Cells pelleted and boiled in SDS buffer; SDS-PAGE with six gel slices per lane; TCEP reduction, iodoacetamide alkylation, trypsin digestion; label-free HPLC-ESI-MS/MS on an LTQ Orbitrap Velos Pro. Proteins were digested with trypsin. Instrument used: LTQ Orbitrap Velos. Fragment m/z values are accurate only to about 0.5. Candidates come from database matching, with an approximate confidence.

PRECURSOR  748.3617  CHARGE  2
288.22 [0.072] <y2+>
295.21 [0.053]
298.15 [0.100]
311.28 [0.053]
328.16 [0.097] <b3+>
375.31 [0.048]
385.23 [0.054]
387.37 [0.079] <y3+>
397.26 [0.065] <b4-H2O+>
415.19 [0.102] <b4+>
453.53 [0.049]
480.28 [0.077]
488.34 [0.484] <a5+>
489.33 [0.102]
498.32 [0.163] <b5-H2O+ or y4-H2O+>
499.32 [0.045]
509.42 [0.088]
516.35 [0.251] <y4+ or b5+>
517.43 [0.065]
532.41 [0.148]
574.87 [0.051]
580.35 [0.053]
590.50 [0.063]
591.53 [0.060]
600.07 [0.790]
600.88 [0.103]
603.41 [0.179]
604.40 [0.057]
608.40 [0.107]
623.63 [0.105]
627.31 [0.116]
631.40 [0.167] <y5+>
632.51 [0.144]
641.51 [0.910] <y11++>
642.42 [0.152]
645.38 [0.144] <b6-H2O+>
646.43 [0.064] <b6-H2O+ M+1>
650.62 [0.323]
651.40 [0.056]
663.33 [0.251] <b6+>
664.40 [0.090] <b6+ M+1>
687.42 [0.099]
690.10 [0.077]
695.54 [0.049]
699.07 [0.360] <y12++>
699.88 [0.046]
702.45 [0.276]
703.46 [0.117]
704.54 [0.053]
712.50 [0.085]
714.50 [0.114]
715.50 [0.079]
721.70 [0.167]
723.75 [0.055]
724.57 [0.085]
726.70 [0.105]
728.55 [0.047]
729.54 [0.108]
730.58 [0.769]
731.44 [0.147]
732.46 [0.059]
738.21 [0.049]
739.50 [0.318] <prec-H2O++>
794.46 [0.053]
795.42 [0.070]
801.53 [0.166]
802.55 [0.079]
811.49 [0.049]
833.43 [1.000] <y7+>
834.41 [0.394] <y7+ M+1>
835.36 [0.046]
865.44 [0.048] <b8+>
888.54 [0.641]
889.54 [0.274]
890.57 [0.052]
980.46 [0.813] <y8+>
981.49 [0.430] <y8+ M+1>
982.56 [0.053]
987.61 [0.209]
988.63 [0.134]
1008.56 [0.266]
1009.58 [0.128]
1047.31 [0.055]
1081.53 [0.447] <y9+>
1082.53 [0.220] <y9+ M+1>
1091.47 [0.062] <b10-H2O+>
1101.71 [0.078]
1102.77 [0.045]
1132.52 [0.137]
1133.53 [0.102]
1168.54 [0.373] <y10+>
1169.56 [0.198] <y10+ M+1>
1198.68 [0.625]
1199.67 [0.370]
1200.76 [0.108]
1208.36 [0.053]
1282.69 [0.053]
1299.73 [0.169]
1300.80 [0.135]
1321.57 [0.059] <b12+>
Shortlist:
1) VDLSTFSDDEVLR [0.99]
PTMs: none; Molecular formula: C64H102N16O25; Calculated mass: 1494.7202 Da; Explained intensity: 43%; Bond coverage: 10 of 12; Order not shown by the fragments: S7-D8, D9-E10